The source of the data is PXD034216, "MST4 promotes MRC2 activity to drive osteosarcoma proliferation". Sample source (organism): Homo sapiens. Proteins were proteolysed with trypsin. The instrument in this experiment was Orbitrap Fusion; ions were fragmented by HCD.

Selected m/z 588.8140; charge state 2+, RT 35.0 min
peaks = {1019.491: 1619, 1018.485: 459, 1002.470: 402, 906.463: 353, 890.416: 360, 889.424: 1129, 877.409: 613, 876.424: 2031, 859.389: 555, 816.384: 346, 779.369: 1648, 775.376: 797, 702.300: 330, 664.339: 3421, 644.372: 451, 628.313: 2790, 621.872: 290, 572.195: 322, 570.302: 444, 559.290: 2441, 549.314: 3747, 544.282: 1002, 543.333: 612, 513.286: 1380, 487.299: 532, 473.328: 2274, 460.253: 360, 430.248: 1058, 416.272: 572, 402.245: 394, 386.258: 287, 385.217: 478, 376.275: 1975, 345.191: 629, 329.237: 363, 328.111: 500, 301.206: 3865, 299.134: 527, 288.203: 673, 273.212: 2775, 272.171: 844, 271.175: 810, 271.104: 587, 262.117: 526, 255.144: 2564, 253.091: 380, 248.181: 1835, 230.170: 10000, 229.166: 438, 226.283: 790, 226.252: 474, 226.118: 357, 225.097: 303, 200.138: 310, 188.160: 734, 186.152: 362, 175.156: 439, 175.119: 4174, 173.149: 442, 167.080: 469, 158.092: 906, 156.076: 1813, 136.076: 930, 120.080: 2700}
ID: (+229.16)-APN(+0.98)DFNLR
How sure: confident, 99%
Other possibilities: none found
Mods: a TMT 6/10/11-plex tag on the N-terminus and deamidation on N3
Elemental formula: C49[13C]4H82N13[15N]O16
Monoisotopic mass: 1175.6138 Da
Precursor error: -0.3 ppm
Explained intensity: 58%
Organism: Homo sapiens
Stretches of unproven order: none
Explained peaks: [(120.08, "imm. F"), (158.09, "y1-17"), (175.12, "y1"), (230.17, "tag ion"), (262.12, "internal FN"), (271.18, "y2-17"), (273.21, "a1"), (288.20, "y2"), (301.21, "b1"), (328.11, "internal PN(+0.98)D"), (385.22, "y3-17"), (402.25, "y3"), (513.29, "b3"), (549.31, "y4"), (628.31, "b4"), (664.34, "y5"), (775.38, "b5"), (779.37, "y6"), (859.39, "y7-17"), (876.42, "y7"), (889.42, "b6")]